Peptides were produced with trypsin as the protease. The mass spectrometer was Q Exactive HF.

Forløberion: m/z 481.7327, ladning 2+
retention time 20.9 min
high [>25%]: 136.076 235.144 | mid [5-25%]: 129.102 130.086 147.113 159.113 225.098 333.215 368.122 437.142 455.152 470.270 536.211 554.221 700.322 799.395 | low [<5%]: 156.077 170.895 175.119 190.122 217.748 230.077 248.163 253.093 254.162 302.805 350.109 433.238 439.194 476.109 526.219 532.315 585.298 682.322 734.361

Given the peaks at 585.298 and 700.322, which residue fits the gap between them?
It works out to 115.024, which fits aspartate (D) (residue mass 115.027).

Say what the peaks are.
147.113 y1 +K | 333.215 y3 +SV | 470.270 y4 +H | 585.298 y5 +D | 700.322 y6 +D | 799.395 y7 +V | 129.102 y1-H2O | 130.086 y1-NH3 | 682.322 y6-H2O | 235.144 a2 | 225.098 internal HS | 253.093 internal DH | 368.122 internal DDH | 439.194 internal DHSV | 455.152 internal DDHS | 136.076 imm. Y

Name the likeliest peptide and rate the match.
YVDDHSVK - 0.99

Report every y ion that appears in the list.
y1, y3, y4, y5, y6 and y7.